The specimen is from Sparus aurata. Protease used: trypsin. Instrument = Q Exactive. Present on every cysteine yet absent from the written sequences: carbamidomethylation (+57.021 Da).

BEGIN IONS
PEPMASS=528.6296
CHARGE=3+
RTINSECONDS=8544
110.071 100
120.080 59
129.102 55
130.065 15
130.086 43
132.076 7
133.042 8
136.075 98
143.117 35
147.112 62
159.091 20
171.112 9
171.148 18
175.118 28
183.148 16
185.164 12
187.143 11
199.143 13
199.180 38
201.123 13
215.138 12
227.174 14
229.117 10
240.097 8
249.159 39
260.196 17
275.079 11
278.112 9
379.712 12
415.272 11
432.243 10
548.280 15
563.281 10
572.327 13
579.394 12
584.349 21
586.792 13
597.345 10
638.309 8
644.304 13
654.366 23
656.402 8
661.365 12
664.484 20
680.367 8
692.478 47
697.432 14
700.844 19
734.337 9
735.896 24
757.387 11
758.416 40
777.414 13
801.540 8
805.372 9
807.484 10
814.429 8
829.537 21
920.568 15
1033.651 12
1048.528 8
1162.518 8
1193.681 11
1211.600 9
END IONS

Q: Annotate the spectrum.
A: 147.112 y1 +K | 260.196 y2 +L | 807.484 y6 | 920.568 y7 +I | 1033.651 y8 +I | 1193.681 y9 +C | 597.345 y9++ | 654.366 y10++ +N | 735.896 y11++ +Y | 129.102 y1-H2O | 130.086 y1-NH3 | 249.159 a2 | 120.080 F immonium | 133.042 C(cam) immonium | 136.075 Y immonium

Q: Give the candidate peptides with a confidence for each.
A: IYNCIIRPFFLK
Conf.: 99%

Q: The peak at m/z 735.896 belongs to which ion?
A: m/z 735.896 is due to y11++, that is, the last 11 residues (YNCIIRPFFLK), charge 2+.